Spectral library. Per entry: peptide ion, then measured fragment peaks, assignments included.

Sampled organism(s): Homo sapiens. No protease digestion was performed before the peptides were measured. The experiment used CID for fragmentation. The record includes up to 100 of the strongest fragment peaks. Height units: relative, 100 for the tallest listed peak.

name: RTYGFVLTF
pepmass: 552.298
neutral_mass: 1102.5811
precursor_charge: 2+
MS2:
m/z: 469.757; Int: 100 <b8++>
m/z: 837.459; Int: 80 <b7>
m/z: 724.376; Int: 60 <b6>
m/z: 938.507; Int: 48 <b8>
m/z: 267.133; Int: 40 <y2>
m/z: 625.308; Int: 26 <b5>
m/z: 460.752; Int: 22 <b8-H2O++>
m/z: 178.247; Int: 20
m/z: 535.188; Int: 16
m/z: 371.119; Int: 16
m/z: 362.206; Int: 16 <y3-H2O>
m/z: 534.287; Int: 15
m/z: 380.217; Int: 14 <y3>
m/z: 221.084; Int: 13
m/z: 479.284; Int: 12 <y4>
m/z: 722.312; Int: 11
m/z: 419.234; Int: 11 <b7++>
m/z: 239.094; Int: 10
m/z: 166.086; Int: 9 <y1>
m/z: 882.483; Int: 9
m/z: 151.085; Int: 9
m/z: 383.274; Int: 9
m/z: 455.759; Int: 8
m/z: 223.080; Int: 8
m/z: 445.140; Int: 8
m/z: 297.100; Int: 7
m/z: 520.289; Int: 7
m/z: 151.093; Int: 7
m/z: 757.419; Int: 7
m/z: 417.259; Int: 6
m/z: 561.892; Int: 6
m/z: 369.122; Int: 5
m/z: 295.101; Int: 5
m/z: 215.138; Int: 5 <internal-LT>
m/z: 604.521; Int: 4
m/z: 249.123; Int: 4 <y2-H2O>
m/z: 347.039; Int: 4
m/z: 241.090; Int: 4
m/z: 277.116; Int: 4
m/z: 534.037; Int: 2
m/z: 222.084; Int: 2
m/z: 533.779; Int: 2
m/z: 584.514; Int: 2
m/z: 462.276; Int: 2
m/z: 687.343; Int: 2
m/z: 691.329; Int: 2
m/z: 487.261; Int: 2
m/z: 570.141; Int: 2
m/z: 529.227; Int: 2
m/z: 447.248; Int: 2
m/z: 609.366; Int: 2
m/z: 696.380; Int: 2 <a6>
m/z: 512.251; Int: 2
m/z: 713.429; Int: 2
m/z: 486.755; Int: 2
m/z: 534.521; Int: 2
m/z: 223.107; Int: 2
m/z: 240.094; Int: 2
m/z: 568.417; Int: 2
m/z: 521.742; Int: 2
m/z: 535.391; Int: 2
m/z: 504.640; Int: 2
m/z: 1018.955; Int: 2
m/z: 340.113; Int: 2
m/z: 459.284; Int: 2
m/z: 502.250; Int: 1
m/z: 534.244; Int: 1
m/z: 569.939; Int: 1
m/z: 569.990; Int: 1
m/z: 434.840; Int: 1
m/z: 570.041; Int: 1
m/z: 489.019; Int: 1
m/z: 421.219; Int: 1 <b3>
m/z: 1003.493; Int: 1
m/z: 920.499; Int: 1 <b8-H2O>
m/z: 577.524; Int: 1
m/z: 514.236; Int: 1
m/z: 348.947; Int: 1
m/z: 982.249; Int: 1
m/z: 570.092; Int: 1
m/z: 534.849; Int: 1
m/z: 227.174; Int: 1
m/z: 170.191; Int: 1
m/z: 229.976; Int: 1
END
Reliability: almost certain

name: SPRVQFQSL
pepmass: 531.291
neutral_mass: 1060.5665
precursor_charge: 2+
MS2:
m/z: 843.445; Int: 100 <b7>
m/z: 465.742; Int: 61 <b8++>
m/z: 568.319; Int: 59 <b5>
m/z: 513.771; Int: 43
m/z: 715.387; Int: 39 <b6>
m/z: 456.736; Int: 35 <b8-H2O++>
m/z: 219.133; Int: 33 <y2>
m/z: 513.280; Int: 25
m/z: 494.260; Int: 21 <y4>
m/z: 447.731; Int: 20
m/z: 422.226; Int: 19 <b7++>
m/z: 151.090; Int: 19
m/z: 178.245; Int: 15
m/z: 276.134; Int: 13 <internal-QF>
m/z: 448.222; Int: 11
m/z: 440.262; Int: 11 <b4>
m/z: 329.181; Int: 10 <y3-H2O>
m/z: 828.423; Int: 10
m/z: 347.192; Int: 9 <y3>
m/z: 476.249; Int: 9 <y4-H2O>
m/z: 413.714; Int: 9 <b7-NH3++>
m/z: 930.475; Int: 9 <b8>
m/z: 864.489; Int: 8
m/z: 447.244; Int: 7
m/z: 508.287; Int: 7
m/z: 201.123; Int: 6 <y2-H2O>
m/z: 721.385; Int: 6 <y6>
m/z: 413.220; Int: 6 <b7-H2O++>
m/z: 443.230; Int: 5
m/z: 622.318; Int: 3 <y5>
m/z: 312.155; Int: 3
m/z: 504.766; Int: 3
m/z: 341.192; Int: 3 <b3>
m/z: 410.227; Int: 3
m/z: 477.232; Int: 3 <y4-NH3>
m/z: 233.149; Int: 3
m/z: 499.281; Int: 3
m/z: 423.742; Int: 3
m/z: 448.755; Int: 3
m/z: 512.793; Int: 3
m/z: 906.576; Int: 3
m/z: 358.197; Int: 2 <b6++>
m/z: 173.128; Int: 2
m/z: 465.252; Int: 2
m/z: 379.211; Int: 2
m/z: 451.744; Int: 2
m/z: 434.254; Int: 2
m/z: 843.582; Int: 2
m/z: 879.462; Int: 2
m/z: 502.460; Int: 2
m/z: 646.313; Int: 2
m/z: 514.765; Int: 2
m/z: 404.709; Int: 2
m/z: 733.402; Int: 2
m/z: 439.220; Int: 2
m/z: 620.311; Int: 2
m/z: 1054.521; Int: 2
m/z: 500.277; Int: 2
m/z: 321.477; Int: 2
m/z: 363.164; Int: 2 <internal-FQS>
m/z: 468.847; Int: 2
m/z: 1009.752; Int: 2
m/z: 218.288; Int: 2
m/z: 964.590; Int: 2
m/z: 153.894; Int: 2
m/z: 459.220; Int: 2
m/z: 174.105; Int: 1
m/z: 246.349; Int: 1
m/z: 180.653; Int: 1
END
Reliability: almost certain

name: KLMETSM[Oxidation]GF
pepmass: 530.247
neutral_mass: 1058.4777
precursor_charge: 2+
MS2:
m/z: 178.245; Int: 100
m/z: 151.089; Int: 96
m/z: 558.222; Int: 47 <y5>
m/z: 512.559; Int: 41
m/z: 513.327; Int: 36
m/z: 837.380; Int: 24 <b7>
m/z: 502.270; Int: 21 <b4>
m/z: 178.255; Int: 16
m/z: 782.386; Int: 15
m/z: 713.362; Int: 14
m/z: 512.601; Int: 13
m/z: 373.225; Int: 12 <b3>
m/z: 690.346; Int: 11 <b6>
m/z: 515.069; Int: 11
m/z: 498.246; Int: 11 <parent-CH4SO++>
m/z: 511.829; Int: 11
m/z: 511.792; Int: 11
m/z: 457.176; Int: 10 <y4>
m/z: 512.722; Int: 10
m/z: 425.213; Int: 9
m/z: 894.409; Int: 9 <b8>
m/z: 804.979; Int: 9
m/z: 1027.548; Int: 8
m/z: 604.319; Int: 8
m/z: 260.387; Int: 8
m/z: 357.510; Int: 8
m/z: 223.107; Int: 7 <y2>
m/z: 603.317; Int: 7 <b5>
m/z: 837.056; Int: 7
m/z: 269.293; Int: 7
m/z: 373.950; Int: 7
m/z: 196.975; Int: 6
m/z: 147.057; Int: 6
m/z: 169.095; Int: 6
m/z: 152.511; Int: 6
END
Reliability: almost certain

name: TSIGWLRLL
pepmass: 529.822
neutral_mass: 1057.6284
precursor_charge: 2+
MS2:
m/z: 151.089; Int: 100
m/z: 463.793; Int: 73
m/z: 757.471; Int: 47 <y6>
m/z: 151.098; Int: 43
m/z: 514.368; Int: 42 <y4>
m/z: 435.781; Int: 38 <y7++>
m/z: 814.458; Int: 33 <b7>
m/z: 151.079; Int: 28
m/z: 178.253; Int: 28
m/z: 178.243; Int: 26
m/z: 513.326; Int: 24
m/z: 401.287; Int: 22 <y3>
m/z: 700.450; Int: 21 <y5>
m/z: 870.553; Int: 21 <y7>
m/z: 151.072; Int: 13
m/z: 284.160; Int: 11 <b3-H2O>
m/z: 512.218; Int: 10
m/z: 449.795; Int: 10
m/z: 827.512; Int: 10
m/z: 151.119; Int: 9
m/z: 151.105; Int: 9
m/z: 628.033; Int: 9
m/z: 151.059; Int: 9
m/z: 245.185; Int: 8 <y2>
m/z: 512.051; Int: 8
m/z: 600.813; Int: 7
m/z: 821.433; Int: 7
m/z: 512.545; Int: 7
m/z: 511.552; Int: 7
m/z: 498.803; Int: 7
m/z: 617.379; Int: 7
m/z: 151.133; Int: 6
m/z: 549.163; Int: 6
m/z: 455.728; Int: 6
m/z: 545.272; Int: 6 <b5>
m/z: 151.111; Int: 6
m/z: 984.379; Int: 6
m/z: 572.210; Int: 6
m/z: 512.306; Int: 6
m/z: 410.663; Int: 6
m/z: 489.314; Int: 6
m/z: 262.118; Int: 5
m/z: 815.448; Int: 5
m/z: 450.276; Int: 5
m/z: 427.246; Int: 5
m/z: 325.656; Int: 5
m/z: 455.773; Int: 5 <b8-H2O++ isotope>
m/z: 455.268; Int: 5 <b8-H2O++>
m/z: 151.155; Int: 5
m/z: 151.148; Int: 5
m/z: 505.426; Int: 5
m/z: 508.268; Int: 5
m/z: 251.161; Int: 5
m/z: 256.079; Int: 5
m/z: 199.810; Int: 4
m/z: 216.902; Int: 4
m/z: 163.883; Int: 4
m/z: 491.473; Int: 4
m/z: 172.877; Int: 4
m/z: 144.322; Int: 4
m/z: 151.219; Int: 4
m/z: 141.292; Int: 3
END
Reliability: almost certain